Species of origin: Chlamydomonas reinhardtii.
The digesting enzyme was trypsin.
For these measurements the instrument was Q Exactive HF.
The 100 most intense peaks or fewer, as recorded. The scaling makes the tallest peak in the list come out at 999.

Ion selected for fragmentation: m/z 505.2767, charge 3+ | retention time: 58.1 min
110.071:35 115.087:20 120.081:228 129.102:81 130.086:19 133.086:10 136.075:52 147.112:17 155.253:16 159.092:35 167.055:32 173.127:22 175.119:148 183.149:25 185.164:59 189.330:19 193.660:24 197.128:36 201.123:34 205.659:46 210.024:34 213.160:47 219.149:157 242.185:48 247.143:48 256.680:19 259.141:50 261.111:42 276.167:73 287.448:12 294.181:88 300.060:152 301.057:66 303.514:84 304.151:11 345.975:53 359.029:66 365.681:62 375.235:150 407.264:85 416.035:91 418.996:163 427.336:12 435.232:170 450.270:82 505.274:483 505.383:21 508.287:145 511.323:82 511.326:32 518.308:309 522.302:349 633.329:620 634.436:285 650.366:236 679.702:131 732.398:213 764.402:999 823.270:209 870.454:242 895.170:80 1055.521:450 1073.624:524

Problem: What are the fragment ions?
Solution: y1 +R 175.12, y4 +FPV 518.31, y5 +D 633.33, y6 +V 732.40, y7++ +H 435.23, y9 +AD 1055.52, b2 +FV 247.14, b7-H2O 764.40, a2 219.15, precursor+++ 505.27, int. VL-CO 185.16, int. PV 197.13, int. VL 213.16, imm(H) 110.07, imm(F) 120.08

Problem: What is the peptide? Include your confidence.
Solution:
* FVLVADHVDFPVR (prob. 99%)

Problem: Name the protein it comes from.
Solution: Uncharacterized protein (CHLRE_03g167250v5, A0A2K3DWU0), residues 378 to 390.

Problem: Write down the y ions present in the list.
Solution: y1, y4, y5, y6, y7 and y9.

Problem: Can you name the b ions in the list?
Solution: b2.

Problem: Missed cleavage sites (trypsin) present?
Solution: No missed sites.